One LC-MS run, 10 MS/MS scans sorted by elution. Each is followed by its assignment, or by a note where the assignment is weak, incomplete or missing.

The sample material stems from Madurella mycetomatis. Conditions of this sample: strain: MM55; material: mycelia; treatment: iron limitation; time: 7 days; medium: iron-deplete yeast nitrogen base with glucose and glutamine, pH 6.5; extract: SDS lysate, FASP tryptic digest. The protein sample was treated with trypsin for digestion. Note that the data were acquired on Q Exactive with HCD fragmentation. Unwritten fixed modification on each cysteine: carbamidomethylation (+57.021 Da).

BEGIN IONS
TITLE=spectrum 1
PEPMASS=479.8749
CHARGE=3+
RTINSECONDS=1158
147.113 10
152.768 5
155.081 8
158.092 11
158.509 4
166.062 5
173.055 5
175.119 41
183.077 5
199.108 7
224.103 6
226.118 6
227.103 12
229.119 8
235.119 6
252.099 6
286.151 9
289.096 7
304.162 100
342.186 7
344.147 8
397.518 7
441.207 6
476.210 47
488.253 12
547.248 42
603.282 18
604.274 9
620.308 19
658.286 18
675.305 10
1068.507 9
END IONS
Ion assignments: 158.092 is y1-NH3+, 173.055 is internal-GD, 175.119 is y1+, 229.119 is internal-LD, 286.151 is y2-H2O+, 289.096 is internal-CQ, 304.162 is y2+, 344.147 is internal-LDD, 476.210 is y4+, 488.253 is b4+, 547.248 is y5+, 603.282 is b5+, 675.305 is y6+
Proposed peptide: KMLDDCQAGDER [99%]

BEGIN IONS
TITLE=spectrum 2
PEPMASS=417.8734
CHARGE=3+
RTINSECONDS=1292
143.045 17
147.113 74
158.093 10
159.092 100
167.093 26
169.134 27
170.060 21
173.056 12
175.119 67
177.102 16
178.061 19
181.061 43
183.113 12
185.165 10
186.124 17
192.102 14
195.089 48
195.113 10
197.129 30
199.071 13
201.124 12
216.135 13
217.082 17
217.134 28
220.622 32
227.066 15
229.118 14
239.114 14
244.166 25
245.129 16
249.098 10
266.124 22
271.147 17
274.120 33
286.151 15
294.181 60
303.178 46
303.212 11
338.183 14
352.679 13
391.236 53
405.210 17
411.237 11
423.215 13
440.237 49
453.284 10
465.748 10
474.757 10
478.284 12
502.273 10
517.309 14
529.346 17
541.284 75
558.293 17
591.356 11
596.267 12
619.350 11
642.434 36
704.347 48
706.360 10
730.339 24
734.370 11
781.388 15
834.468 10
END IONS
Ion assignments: 147.113 is y1+, 294.181 is y2+, 391.236 is y3+, 465.748 is y9-H2O++, 474.757 is y9++, 502.273 is y4-H2O+, 619.350 is y5+, 834.468 is y7+
Proposed peptide: MGDGGSKVEPFK [99%]

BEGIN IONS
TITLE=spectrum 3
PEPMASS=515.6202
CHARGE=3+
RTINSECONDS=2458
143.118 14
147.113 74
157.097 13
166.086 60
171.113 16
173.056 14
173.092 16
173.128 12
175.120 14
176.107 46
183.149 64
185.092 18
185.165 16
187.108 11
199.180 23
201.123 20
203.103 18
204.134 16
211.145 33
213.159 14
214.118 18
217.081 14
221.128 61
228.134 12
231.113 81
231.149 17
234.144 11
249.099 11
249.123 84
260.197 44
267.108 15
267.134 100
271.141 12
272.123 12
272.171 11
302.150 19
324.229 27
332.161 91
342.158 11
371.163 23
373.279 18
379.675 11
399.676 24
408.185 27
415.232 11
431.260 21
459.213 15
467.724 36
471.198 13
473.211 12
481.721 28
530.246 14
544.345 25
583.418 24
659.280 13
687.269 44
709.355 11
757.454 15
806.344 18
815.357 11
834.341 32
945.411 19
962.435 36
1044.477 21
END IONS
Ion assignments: 147.113 is y1+, 260.197 is y2+, 302.150 is internal-GFP, 324.229 is internal-PII, 342.158 is internal-HGF, 371.163 is b6-NH3++, 373.279 is y3+, 379.675 is b6++, 399.676 is b7-NH3++, 408.185 is b7++, 415.232 is internal-GFPI, 471.198 is internal-EHGF, 473.211 is b8-NH3++, 481.721 is b8++, 530.246 is b9++, 583.418 is y5+, 815.357 is b7+, 945.411 is b8-NH3+, 962.435 is b8+
Proposed peptide: KFTDEHGFPIIIK [99%]

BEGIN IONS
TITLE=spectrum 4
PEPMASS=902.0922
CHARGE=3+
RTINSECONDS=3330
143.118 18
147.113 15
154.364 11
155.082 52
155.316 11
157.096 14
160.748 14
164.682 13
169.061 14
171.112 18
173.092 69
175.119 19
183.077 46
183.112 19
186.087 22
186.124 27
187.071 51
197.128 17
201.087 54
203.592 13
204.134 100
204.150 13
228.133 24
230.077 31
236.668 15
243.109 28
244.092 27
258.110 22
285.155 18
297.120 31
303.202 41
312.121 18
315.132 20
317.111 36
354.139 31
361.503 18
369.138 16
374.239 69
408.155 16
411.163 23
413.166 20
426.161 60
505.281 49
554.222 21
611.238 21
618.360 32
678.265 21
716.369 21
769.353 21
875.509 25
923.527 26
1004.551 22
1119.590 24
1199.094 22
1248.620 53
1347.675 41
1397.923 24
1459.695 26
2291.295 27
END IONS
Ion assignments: 143.118 is internal-GL-CO, 147.113 is y1+, 157.096 is internal-VG, 169.061 is internal-EG-H2O, 171.112 is internal-GL, 173.092 is a2+, 183.077 is b2-H2O+, 186.087 is internal-GGA, 186.124 is y2-H2O+, 187.071 is internal-EG, 201.087 is b2+, 204.134 is y2+, 228.133 is internal-GGL, 230.077 is internal-ND, 243.109 is internal-GGAG, 244.092 is internal-EGG, 258.110 is internal-AEG, 285.155 is internal-GGLG, 303.202 is y3+, 312.121 is b3-H2O+, 315.132 is internal-AEGG, 317.111 is internal-SND, 369.138 is b4-H2O+, 374.239 is y4+, 426.161 is b5-H2O+, 505.281 is y5+, 554.222 is b7-H2O+, 611.238 is b8-H2O+, 618.360 is y6+, 875.509 is y8+, 1004.551 is y9+, 1119.590 is y10+, 1248.620 is y11+, 1347.675 is y12+, 1459.695 is y13-NH3+
Proposed peptide: EAEGGAGGLGLSNDEVEDEKELMAVGK [90%]

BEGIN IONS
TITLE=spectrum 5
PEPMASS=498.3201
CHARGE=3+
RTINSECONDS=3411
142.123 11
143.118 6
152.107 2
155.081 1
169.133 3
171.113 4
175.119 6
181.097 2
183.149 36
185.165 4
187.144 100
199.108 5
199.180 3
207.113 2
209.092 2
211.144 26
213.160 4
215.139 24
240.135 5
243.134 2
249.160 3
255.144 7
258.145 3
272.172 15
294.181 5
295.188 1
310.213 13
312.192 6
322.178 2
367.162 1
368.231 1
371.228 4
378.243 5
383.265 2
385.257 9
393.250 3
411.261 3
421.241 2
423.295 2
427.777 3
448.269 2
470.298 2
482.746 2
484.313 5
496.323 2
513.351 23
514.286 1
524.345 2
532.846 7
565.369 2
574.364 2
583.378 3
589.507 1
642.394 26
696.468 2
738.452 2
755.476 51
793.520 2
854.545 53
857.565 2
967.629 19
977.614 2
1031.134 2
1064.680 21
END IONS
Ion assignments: 171.113 is internal-TP-CO, 175.119 is y1+, 181.097 is internal-TP-H2O, 183.149 is internal-PI-CO, 185.165 is internal-IV-CO, 187.144 is a2+, 199.108 is internal-TP, 211.144 is internal-PI, 213.160 is internal-IV, 215.139 is b2+, 240.135 is internal-EK-H2O, 243.134 is internal-IE, 255.144 is y2-NH3+, 258.145 is internal-EK, 272.172 is y2+, 294.181 is internal-LTP-H2O, 310.213 is b3-H2O+, 312.192 is internal-LTP, 368.231 is y3-NH3+, 371.228 is internal-IEK, 378.243 is y6++, 385.257 is y3+, 411.261 is b4-H2O+, 423.295 is internal-PIVI, 427.777 is y7++, 470.298 is internal-VIEK, 484.313 is y8++, 496.323 is y4-NH3+, 513.351 is y4+, 532.846 is y9++, 574.364 is y10-H2O++, 642.394 is y5+, 738.452 is y6-NH3+, 755.476 is y6+, 854.545 is y7+, 967.629 is y8+, 1064.680 is y9+
Proposed peptide: TLLTPIVIEKLPR [99%]

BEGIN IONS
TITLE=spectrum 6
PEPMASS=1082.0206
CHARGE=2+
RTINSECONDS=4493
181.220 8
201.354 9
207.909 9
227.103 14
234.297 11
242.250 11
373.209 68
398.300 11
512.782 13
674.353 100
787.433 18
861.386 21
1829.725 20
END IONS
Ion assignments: 227.103 is internal-PE, 373.209 is y3+, 674.353 is y6+, 787.433 is y7+
Proposed peptide: ATDESGEETLTEILPGFPEK [60%]; else something unlisted [40%]

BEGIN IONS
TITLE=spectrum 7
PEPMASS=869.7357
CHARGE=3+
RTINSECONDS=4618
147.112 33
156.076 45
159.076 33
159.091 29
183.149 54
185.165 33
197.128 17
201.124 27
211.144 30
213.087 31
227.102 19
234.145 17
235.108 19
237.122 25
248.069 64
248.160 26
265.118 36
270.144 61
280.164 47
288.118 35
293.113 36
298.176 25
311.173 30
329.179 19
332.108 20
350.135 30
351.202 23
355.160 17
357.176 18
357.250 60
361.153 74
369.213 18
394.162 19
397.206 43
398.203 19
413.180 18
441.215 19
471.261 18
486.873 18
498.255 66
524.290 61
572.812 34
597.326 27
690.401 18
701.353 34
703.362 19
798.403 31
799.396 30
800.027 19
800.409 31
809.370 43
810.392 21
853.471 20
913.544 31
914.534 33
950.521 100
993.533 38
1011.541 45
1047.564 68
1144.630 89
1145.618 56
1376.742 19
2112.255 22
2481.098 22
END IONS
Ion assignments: 147.112 is y1+, 201.124 is b2+, 248.160 is y2+, 332.108 is internal-SDE, 394.162 is internal-ETY, 524.290 is y9++, 572.812 is y10++, 690.401 is y6+, 701.353 is internal-PPYTLE, 703.362 is internal-PYTLEV, 853.471 is y7+, 950.521 is y8+, 1047.564 is y9+, 1144.630 is y10+
Proposed peptide: LSDESFETYEFDPPPYTLEVTK [90%]

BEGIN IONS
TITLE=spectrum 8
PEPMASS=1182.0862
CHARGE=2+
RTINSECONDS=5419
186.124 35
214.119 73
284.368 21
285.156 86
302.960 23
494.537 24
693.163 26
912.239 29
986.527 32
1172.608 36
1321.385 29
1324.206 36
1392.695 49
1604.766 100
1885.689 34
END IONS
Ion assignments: 186.124 is a2+, 214.119 is b2+, 285.156 is b3+, 986.527 is y8+, 1172.608 is y9+, 1392.695 is y11+, 1604.766 is y13+
Proposed peptide: NVAFVLDPDGYWVEIVQNER [90%]

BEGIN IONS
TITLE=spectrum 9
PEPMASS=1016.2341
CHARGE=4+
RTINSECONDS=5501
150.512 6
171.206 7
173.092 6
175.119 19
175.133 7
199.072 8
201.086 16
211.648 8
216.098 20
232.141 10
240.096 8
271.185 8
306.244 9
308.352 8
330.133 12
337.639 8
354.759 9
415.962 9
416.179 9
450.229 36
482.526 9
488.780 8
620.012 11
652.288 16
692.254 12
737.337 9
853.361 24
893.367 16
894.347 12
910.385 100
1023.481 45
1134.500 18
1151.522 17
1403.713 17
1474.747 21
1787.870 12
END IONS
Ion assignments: 173.092 is internal-AE-CO, 175.119 is y1+, 199.072 is b2-NH3+, 201.086 is internal-AE, 216.098 is b2+, 416.179 is b4+, 450.229 is y4+, 652.288 is y6+, 853.361 is y8+, 893.367 is y9-NH3+, 910.385 is y9+, 1023.481 is y10+, 1134.500 is y11-NH3+, 1151.522 is y11+
Proposed peptide: SQAEEVLQNQWTSQRPDWLLMGLAEQIGNSSDSSTR [90%]

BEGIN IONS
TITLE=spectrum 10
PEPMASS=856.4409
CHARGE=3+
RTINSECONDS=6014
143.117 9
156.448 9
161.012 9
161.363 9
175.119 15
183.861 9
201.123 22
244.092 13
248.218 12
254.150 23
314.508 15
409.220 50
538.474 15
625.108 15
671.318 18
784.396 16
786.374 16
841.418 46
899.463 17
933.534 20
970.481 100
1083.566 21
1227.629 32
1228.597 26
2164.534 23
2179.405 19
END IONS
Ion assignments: 175.119 is y1+, 201.123 is internal-IS, 244.092 is internal-DQ, 409.220 is y3+, 671.318 is y5+, 784.396 is y6+, 786.374 is b6+, 841.418 is y7+, 899.463 is b7+, 970.481 is b8+, 1083.566 is b9+
Proposed peptide: KLWDQDIAISAVGSIEGLFDYAR [90%]